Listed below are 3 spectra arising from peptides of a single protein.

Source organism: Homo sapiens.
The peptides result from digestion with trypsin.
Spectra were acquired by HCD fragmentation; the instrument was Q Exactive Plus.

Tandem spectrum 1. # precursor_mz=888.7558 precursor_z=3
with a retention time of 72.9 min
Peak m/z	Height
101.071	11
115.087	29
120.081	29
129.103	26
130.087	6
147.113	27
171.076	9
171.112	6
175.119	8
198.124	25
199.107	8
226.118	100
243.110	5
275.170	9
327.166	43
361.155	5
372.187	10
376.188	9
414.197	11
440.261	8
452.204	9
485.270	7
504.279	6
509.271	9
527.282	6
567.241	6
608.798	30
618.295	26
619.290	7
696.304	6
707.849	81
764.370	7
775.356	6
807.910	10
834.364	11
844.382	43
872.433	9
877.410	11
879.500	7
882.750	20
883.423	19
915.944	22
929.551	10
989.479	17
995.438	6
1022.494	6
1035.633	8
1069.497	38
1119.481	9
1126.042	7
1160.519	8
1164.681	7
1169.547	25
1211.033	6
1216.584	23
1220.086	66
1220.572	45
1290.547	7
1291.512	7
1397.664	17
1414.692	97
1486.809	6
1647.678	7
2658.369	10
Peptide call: PQTSLC(+57.02)FSESIPTPSNREETQQK (high)
Labelled peaks: [(101.071, "immonium Q"), (120.081, "immonium F"), (129.103, "y(1)-H2O"), (130.087, "y(1)-NH3"), (147.113, "y(1)"), (171.112, "PT-CO internal"), (198.124, "a(2)"), (199.107, "PT internal"), (226.118, "b(2)"), (275.170, "y(2)"), (327.166, "b(3)"), (361.155, "SLC(+57.02) internal"), (414.197, "b(4)"), (504.279, "y(4)"), (509.271, "b(5)-H2O"), (527.282, "b(5)"), (608.798, "y(10)++"), (707.849, "y(12)++"), (807.910, "y(14)++"), (872.433, "y(15)++"), (882.750, "prec-H2O+++"), (915.944, "y(16)++"), (989.479, "y(17)++"), (1069.497, "y(18)++"), (1119.481, "b(10)-H2O"), (1126.042, "y(19)++"), (1169.547, "y(20)++"), (1216.584, "y(10)"), (1220.086, "y(21)++"), (1397.664, "y(12)-NH3"), (1414.692, "y(12)")]

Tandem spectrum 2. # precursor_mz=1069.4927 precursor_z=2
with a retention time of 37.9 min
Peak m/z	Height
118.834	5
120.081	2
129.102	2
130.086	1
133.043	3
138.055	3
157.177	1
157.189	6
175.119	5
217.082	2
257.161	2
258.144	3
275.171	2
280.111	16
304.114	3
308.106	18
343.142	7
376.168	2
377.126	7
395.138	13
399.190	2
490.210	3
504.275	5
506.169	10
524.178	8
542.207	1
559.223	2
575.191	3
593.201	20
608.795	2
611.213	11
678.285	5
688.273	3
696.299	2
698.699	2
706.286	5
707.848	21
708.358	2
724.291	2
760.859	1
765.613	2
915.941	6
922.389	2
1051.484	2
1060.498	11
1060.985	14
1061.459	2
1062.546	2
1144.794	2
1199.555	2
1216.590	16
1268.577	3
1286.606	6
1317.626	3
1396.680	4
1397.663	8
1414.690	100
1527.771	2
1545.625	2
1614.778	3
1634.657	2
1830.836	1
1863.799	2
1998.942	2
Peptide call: C(+57.02)FSESIPTPSNREETQQK (high)
Labelled peaks: [(120.081, "immonium F"), (129.102, "y(1)-H2O"), (130.086, "y(1)-NH3"), (133.043, "a(1)"), (217.082, "SE internal"), (257.161, "y(2)-H2O"), (258.144, "y(2)-NH3"), (275.171, "y(2)"), (280.111, "a(2)"), (304.114, "SES internal"), (308.106, "b(2)"), (377.126, "b(3)-H2O"), (395.138, "b(3)"), (504.275, "y(4)"), (506.169, "b(4)-H2O"), (524.178, "b(4)"), (593.201, "b(5)-H2O"), (608.795, "y(10)++"), (611.213, "b(5)"), (696.299, "a(6)"), (706.286, "b(6)-H2O"), (707.848, "y(12)++"), (724.291, "b(6)"), (915.941, "y(16)++"), (922.389, "b(8)"), (1060.498, "prec-H2O++"), (1060.985, "prec-NH3++"), (1199.555, "y(10)-NH3"), (1216.590, "y(10)"), (1317.626, "y(11)"), (1396.680, "y(12)-H2O"), (1397.663, "y(12)-NH3"), (1414.690, "y(12)"), (1527.771, "y(13)"), (1614.778, "y(14)"), (1863.799, "b(16)")]

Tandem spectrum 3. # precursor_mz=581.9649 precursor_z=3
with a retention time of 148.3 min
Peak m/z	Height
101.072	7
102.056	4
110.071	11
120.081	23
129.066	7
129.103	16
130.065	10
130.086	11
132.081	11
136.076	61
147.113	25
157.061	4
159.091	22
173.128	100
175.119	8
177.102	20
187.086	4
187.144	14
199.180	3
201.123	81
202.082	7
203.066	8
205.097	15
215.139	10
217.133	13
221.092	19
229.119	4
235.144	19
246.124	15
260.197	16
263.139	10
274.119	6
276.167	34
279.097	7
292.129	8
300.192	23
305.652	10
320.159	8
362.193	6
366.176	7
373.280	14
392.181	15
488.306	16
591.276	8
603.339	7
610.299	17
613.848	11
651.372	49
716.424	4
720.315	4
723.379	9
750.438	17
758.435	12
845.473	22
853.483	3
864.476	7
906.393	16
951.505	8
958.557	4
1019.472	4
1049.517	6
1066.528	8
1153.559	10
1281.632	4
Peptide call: SLVYGASDSNVYDLLK (high)
Labelled peaks: [(101.072, "GA-CO internal"), (129.066, "GA internal"), (129.103, "y(1)-H2O"), (130.086, "y(1)-NH3"), (136.076, "immonium Y"), (147.113, "y(1)"), (173.128, "a(2)"), (187.144, "y(3)++"), (201.123, "b(2)"), (202.082, "SN internal"), (203.066, "SD internal"), (221.092, "YG internal"), (229.119, "DL internal"), (235.144, "VY-CO internal"), (260.197, "y(2)"), (263.139, "VY internal"), (279.097, "YD internal"), (292.129, "YGA internal"), (300.192, "b(3)"), (320.159, "VYG internal"), (373.280, "y(3)"), (392.181, "YDL internal"), (488.306, "y(4)"), (651.372, "y(5)"), (750.438, "y(6)"), (864.476, "y(7)"), (951.505, "y(8)"), (1049.517, "y(9)-NH3"), (1066.528, "y(9)"), (1153.559, "y(10)"), (1281.632, "y(12)")]

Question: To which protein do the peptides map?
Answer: Somatotropin (GH1, P01241).

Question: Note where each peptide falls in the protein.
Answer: PQTSLCFSESIPTPSNREETQQK (74-96), CFSESIPTPSNREETQQK (79-96), SLVYGASDSNVYDLLK (126-141).

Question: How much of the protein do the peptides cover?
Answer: Of the 217 residues in the protein, the peptides cover 39, or 18%.